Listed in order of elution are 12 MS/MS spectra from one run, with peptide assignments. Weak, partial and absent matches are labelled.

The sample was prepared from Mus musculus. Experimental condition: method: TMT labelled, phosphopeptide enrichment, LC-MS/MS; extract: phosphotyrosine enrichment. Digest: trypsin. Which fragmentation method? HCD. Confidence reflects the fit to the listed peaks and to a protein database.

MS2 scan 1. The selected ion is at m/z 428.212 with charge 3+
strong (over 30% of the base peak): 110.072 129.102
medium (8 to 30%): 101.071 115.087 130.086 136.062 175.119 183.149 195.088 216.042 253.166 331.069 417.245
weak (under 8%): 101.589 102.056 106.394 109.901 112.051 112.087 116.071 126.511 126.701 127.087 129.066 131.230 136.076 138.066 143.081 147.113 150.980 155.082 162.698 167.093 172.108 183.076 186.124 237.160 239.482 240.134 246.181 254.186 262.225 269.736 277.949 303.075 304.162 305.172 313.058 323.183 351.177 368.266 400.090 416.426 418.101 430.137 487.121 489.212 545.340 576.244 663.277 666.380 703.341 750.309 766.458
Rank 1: HGKPISSSY[Phospho]VK, 0.99
Elemental formula: C54H88N15O19P
Theoretical neutral mass: 1281.6119 Da
Intensity explained: 47%
Ion assignments:
mz,ion
147.113,y1
246.181,y2
489.212,y3
576.244,y4
663.277,y5
750.309,y6
195.088,b2
323.183,b3
129.102,y1-H2O
130.086,y1-NH3
305.172,b3-H2O
167.093,a2
400.090,int. SSY[Phospho]-H2O
418.101,int. SSY[Phospho]
430.137,int. SY[Phospho]V
110.072,imm. H
136.076,imm. Y
216.042,imm. Y(ph)

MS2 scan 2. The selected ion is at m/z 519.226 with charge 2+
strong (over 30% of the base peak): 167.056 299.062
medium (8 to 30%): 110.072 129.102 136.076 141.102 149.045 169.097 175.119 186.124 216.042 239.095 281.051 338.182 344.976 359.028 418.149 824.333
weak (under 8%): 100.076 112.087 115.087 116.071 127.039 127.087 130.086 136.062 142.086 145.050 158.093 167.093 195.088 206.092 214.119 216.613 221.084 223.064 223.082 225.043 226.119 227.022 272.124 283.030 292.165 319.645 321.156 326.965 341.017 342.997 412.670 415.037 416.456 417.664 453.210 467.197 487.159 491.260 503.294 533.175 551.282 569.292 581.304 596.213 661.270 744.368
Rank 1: NVY[Phospho]KDYR, 0.90 / NVYKDY[Phospho]R, 0.05
Elemental formula: C43H65N12O16P
Theoretical neutral mass: 1036.4379 Da
Intensity explained: 24%
Ion assignments (first sequence):
mz,ion
175.119,y1
338.182,y2
453.210,y3
581.304,y4
824.333,y5
412.670,y5 2+
214.119,b2
158.093,y1-NH3
321.156,y2-NH3
186.124,a2
487.159,int. Y[Phospho]KD
112.087,imm. R-NH3
136.076,imm. Y
216.042,imm. Y(ph)

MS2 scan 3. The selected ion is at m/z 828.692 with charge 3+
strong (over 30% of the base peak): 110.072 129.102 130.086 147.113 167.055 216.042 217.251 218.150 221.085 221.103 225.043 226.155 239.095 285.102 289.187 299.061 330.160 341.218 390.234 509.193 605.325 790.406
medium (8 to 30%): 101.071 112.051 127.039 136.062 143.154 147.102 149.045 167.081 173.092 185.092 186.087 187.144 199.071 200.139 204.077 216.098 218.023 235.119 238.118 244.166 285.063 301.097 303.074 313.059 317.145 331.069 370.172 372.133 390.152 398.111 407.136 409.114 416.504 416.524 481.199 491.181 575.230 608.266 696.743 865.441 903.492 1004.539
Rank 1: M[Oxidation]HSHPSASNNS[Phospho]YATLGQSQTAAK, 0.35 / M[Oxidation]HSHPSASNNSY[Phospho]ATLGQSQTAAK, 0.35 / M[Oxidation]HSHPSAS[Phospho]NNSYATLGQSQTAAK, 0.10 / M[Oxidation]HSHPS[Phospho]ASNNSYATLGQSQTAAK, 0.10
Ion assignments (first sequence):
mz,ion
147.113,y1
218.150,y2
289.187,y3
390.234,y4
605.325,y6
790.406,y8
903.492,y9
1004.539,y10
285.102,b2
372.133,b3
509.193,b4
129.102,y1-H2O
130.086,y1-NH3
200.139,y2-H2O
221.103,b2-CH4SO
491.181,b4-H2O
696.743,b12-NH3 2+
481.199,a4
317.145,int. SQT
101.071,imm. Q
110.072,imm. H

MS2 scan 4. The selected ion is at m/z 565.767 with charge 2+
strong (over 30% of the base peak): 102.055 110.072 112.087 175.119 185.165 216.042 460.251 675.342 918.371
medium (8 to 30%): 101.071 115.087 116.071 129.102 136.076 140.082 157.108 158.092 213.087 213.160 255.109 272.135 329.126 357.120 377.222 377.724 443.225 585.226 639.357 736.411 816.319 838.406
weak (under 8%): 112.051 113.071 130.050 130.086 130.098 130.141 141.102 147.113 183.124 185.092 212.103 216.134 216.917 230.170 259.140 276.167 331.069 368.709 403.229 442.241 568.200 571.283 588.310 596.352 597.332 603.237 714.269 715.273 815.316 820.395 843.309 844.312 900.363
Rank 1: VIY[Phospho]SQPSTR, 0.98
Elemental formula: C46H76N13O18P
Theoretical neutral mass: 1129.5169 Da
Intensity explained: 55%
Ion assignments:
mz,ion
175.119,y1
276.167,y2
460.251,y4
588.310,y5
675.342,y6
918.371,y7
213.160,b2
157.108,y1-H2O
158.092,y1-NH3
259.140,y2-NH3
442.241,y4-H2O
443.225,y4-NH3
571.283,y5-NH3
900.363,y7-H2O
185.165,a2
185.092,int. PS
329.126,int. IY[Phospho]-CO
331.069,int. Y[Phospho]S
357.120,int. IY[Phospho]
101.071,imm. Q
112.087,imm. R-NH3
136.076,imm. Y
216.042,imm. Y(ph)

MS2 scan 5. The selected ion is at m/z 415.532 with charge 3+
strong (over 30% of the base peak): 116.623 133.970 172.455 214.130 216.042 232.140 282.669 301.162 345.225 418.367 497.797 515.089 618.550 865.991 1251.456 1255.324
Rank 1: GRSY[Phospho]ENLLGR, 0.65 / GRS[Phospho]YENLLGR, 0.25
Ion assignments (first sequence):
mz,ion
232.140,y2
345.225,y3
214.130,b2
301.162,b3
216.042,imm. Y(ph)

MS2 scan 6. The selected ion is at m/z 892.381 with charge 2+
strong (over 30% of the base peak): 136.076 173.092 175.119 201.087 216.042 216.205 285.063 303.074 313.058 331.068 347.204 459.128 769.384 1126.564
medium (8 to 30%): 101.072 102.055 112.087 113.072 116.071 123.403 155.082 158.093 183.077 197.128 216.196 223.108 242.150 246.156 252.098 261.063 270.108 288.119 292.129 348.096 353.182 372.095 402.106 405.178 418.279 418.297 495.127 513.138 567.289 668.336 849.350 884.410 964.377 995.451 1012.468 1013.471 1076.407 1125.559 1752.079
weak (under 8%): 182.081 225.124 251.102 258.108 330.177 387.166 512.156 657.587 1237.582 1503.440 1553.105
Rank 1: EASY[Phospho]QLQDTTGYTAR, 0.90 / EAS[Phospho]YQLQDTTGYTAR, 0.05
Elemental formula: C72H111N20O31P
Theoretical neutral mass: 1782.7462 Da
Intensity explained: 55%
Ion assignments (first sequence):
mz,ion
175.119,y1
246.156,y2
347.204,y3
567.289,y5
668.336,y6
769.384,y7
884.410,y8
1012.468,y9
1125.559,y10
201.087,b2
288.119,b3
158.093,y1-NH3
330.177,y3-NH3
995.451,y9-NH3
183.077,b2-H2O
270.108,b3-H2O
513.138,b4-H2O
102.055,a1
173.092,a2
402.106,int. ASY[Phospho]
459.128,int. SY[Phospho]Q
101.072,imm. Q
112.087,imm. R-NH3
136.076,imm. Y
216.042,imm. Y(ph)

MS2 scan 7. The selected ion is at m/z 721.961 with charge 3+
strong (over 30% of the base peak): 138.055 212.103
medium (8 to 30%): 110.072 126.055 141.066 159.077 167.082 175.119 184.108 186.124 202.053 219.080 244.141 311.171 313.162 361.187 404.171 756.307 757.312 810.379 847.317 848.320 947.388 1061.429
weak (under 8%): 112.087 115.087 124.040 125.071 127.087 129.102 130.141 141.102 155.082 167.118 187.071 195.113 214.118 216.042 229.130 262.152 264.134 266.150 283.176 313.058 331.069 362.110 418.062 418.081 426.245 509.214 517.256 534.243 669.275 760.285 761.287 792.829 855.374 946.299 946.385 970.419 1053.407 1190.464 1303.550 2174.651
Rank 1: AM[Oxidation]PPPS[Phospho]PSLHY[Phospho]STLSC[Carbamidomethyl]SR, 0.75 / AM[Oxidation]PPPSPS[Phospho]LHY[Phospho]STLSC[Carbamidomethyl]SR, 0.15
Ion assignments (first sequence):
mz,ion
175.119,y1
262.152,y2
509.214,y4
810.379,y7
1053.407,y8
1190.464,y9
1303.550,y10
219.080,b2
244.141,y2-H2O
404.171,y3-H2O
155.082,b2-CH4SO
946.385,b17-H3PO4 2+
110.072,imm. H
112.087,imm. R-NH3
216.042,imm. Y(ph)

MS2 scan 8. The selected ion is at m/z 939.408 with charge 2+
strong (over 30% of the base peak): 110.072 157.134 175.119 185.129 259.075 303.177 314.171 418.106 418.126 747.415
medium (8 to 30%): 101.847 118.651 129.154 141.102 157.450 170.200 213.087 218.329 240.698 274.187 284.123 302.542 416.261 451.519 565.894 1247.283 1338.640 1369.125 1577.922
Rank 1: LAEM[Oxidation]PADS[Phospho]GYPAYLGAR, 0.75 / LAEM[Oxidation]PADSGY[Phospho]PAYLGAR, 0.15
Ion assignments (first sequence):
mz,ion
175.119,y1
303.177,y3
416.261,y4
747.415,y7
185.129,b2
314.171,b3
157.134,a2
284.123,int. PAD

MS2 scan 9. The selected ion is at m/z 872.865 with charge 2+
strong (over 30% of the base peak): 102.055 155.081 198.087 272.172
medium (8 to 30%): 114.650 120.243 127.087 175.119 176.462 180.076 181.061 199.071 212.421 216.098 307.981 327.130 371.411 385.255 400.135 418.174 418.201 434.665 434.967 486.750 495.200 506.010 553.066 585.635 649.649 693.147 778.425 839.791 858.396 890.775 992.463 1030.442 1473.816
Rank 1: QSEPGSEGDY[Phospho]MVLPR, 0.90
Elemental formula: C70H110N19O29PS
Theoretical neutral mass: 1743.7175 Da
Intensity explained: 43%
Ion assignments:
mz,ion
175.119,y1
272.172,y2
385.255,y3
858.396,y6
1030.442,y8
216.098,b2
198.087,b2-H2O
199.071,b2-NH3
327.130,b3-H2O
102.055,imm. E

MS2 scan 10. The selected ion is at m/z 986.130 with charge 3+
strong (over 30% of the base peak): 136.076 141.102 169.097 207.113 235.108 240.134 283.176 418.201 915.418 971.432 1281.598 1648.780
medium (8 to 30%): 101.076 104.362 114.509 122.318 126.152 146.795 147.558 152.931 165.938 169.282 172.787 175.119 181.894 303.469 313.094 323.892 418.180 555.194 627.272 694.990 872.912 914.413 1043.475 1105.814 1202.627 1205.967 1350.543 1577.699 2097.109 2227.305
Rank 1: YAASDSEPERDELLVPAAAGPY[Phospho]ATVQR, 0.60
Ion assignments:
mz,ion
175.119,y1
914.413,y7
971.432,y8
1281.598,y12
235.108,b2
1350.543,b12
207.113,a2
240.134,int. PAA
627.272,int. PERDE
136.076,imm. Y

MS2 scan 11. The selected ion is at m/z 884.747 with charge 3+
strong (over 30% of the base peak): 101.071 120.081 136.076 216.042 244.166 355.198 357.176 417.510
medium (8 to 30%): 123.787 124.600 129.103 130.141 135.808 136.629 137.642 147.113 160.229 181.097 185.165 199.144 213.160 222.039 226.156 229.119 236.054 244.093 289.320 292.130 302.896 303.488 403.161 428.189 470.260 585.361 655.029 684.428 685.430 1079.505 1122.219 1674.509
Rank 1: LDQLFEM[Oxidation]ADQYQY[Phospho]QVVLVEPK, 0.50 / LDQLFEM[Oxidation]ADQY[Phospho]QYQVVLVEPK, 0.40
Ion assignments (first sequence):
mz,ion
147.113,y1
244.166,y2
585.361,y5
684.428,y6
229.119,b2
357.176,b3
470.260,b4
129.103,y1-H2O
226.156,y2-H2O
355.198,y3-H2O
185.165,int. VL-CO
199.144,int. VV
213.160,int. VL
244.093,int. DQ
292.130,int. QY
101.071,imm. Q
120.081,imm. F
136.076,imm. Y
216.042,imm. Y(ph)

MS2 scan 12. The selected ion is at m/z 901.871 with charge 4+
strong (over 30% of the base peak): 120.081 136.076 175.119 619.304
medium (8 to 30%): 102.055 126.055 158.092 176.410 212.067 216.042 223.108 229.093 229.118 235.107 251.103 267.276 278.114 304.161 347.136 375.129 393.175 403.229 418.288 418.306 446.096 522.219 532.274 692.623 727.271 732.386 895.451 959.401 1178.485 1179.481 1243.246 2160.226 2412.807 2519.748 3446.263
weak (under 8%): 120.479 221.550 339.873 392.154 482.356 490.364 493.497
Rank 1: SFTHSDC[Carbamidomethyl]KSY[Phospho]NNPPC[Carbamidomethyl]EENLFSDYISEVER, 0.40 / SFTHSDC[Carbamidomethyl]KSYNNPPC[Carbamidomethyl]EENLFS[Phospho]DYISEVER, 0.15 / SFTHS[Phospho]DC[Carbamidomethyl]KSYNNPPC[Carbamidomethyl]EENLFSDYISEVER, 0.10 / SFTHSDC[Carbamidomethyl]KS[Phospho]YNNPPC[Carbamidomethyl]EENLFSDYISEVER, 0.10
Ion assignments (first sequence):
mz,ion
175.119,y1
304.161,y2
403.229,y3
532.274,y4
619.304,y5
732.386,y6
895.451,y7
235.107,b2
158.092,y1-NH3
229.093,int. NN
229.118,int. EV
727.271,int. PPC[Carbamidomethyl]EEN
102.055,imm. E
120.081,imm. F
136.076,imm. Y
216.042,imm. Y(ph)